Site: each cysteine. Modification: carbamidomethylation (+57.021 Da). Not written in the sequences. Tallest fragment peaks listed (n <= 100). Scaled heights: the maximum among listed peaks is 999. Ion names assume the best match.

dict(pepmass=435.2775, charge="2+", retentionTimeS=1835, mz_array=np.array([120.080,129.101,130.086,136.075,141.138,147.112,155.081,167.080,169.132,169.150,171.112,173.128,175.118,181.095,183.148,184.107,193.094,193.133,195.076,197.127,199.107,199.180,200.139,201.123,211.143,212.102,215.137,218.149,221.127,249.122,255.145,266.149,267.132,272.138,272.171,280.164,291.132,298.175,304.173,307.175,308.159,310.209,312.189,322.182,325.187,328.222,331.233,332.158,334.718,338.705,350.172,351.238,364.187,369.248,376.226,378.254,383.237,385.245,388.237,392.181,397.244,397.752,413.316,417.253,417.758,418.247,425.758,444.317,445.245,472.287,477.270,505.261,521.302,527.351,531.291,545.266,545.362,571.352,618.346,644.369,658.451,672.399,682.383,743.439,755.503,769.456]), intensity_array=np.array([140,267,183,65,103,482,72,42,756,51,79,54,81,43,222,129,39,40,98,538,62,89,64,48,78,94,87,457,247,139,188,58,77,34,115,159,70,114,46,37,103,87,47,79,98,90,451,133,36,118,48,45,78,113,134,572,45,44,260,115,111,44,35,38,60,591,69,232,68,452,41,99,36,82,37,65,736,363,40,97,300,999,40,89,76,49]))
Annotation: 147.112 -> y1 +K | 218.149 -> y2 +A | 331.233 -> y3 +I | 444.317 -> y4 +I | 545.362 -> y5 +T | 658.451 -> y6 +L | 755.503 -> y7 +P | 378.254 -> y7 2+ | 212.102 -> b2 +NP | 325.187 -> b3 +L | 129.101 -> y1-H2O | 130.086 -> y1-NH3 | 200.139 -> y2-H2O | 201.123 -> y2-NH3 | 527.351 -> y5-H2O | 369.248 -> y7-H2O 2+ | 195.076 -> b2-NH3 | 307.175 -> b3-H2O | 308.159 -> b3-NH3 | 521.302 -> b5-H2O | 184.107 -> a2 | 312.189 -> internal-PLT | 328.222 -> internal-LTI
ID: NPLTIIAK, 99%
Mass error: +2.6 ppm
Intensity explained: 36%
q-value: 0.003
Observed mass: 868.540 Da
Residues whose order the peaks leave open: none

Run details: For digestion, trypsin was used. Spectra were recorded on Orbitrap Exploris 480 using HCD fragmentation.